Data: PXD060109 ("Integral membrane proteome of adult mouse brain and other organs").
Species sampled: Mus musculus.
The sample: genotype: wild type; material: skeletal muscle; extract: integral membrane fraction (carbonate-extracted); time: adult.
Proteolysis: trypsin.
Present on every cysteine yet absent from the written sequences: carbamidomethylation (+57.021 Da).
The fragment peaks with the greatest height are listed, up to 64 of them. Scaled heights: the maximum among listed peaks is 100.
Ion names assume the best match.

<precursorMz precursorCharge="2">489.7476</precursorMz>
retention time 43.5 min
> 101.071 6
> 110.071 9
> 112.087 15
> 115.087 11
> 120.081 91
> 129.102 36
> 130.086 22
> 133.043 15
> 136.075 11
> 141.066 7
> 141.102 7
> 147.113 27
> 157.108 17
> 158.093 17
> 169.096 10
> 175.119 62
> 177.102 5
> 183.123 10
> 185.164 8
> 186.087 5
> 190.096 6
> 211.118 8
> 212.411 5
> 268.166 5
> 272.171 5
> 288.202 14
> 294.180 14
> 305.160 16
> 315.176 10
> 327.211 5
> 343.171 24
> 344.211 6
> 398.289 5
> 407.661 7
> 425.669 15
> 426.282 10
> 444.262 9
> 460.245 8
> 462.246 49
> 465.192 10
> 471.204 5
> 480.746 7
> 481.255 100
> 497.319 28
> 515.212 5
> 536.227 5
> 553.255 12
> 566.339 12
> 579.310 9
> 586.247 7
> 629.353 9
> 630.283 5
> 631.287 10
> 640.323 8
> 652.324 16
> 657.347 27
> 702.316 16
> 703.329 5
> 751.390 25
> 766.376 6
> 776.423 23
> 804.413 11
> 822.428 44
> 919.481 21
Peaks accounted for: 147.113 [y1 +K] | 294.180 [y2 +F] | 579.310 [y5 +DAV] | 515.212 [b4] | 586.247 [b5 +A] | 129.102 [y1-H2O] | 130.086 [y1-NH3] | 804.413 [y7-NH3] | 480.746 [prec-H2O²⁺] | 120.081 [imm F]
What it could be:
1. [Formyl]-ENKDAVFK - toss-up
2. ENK[Formyl]DAVFK - long shot
The peaks do not settle the modification site.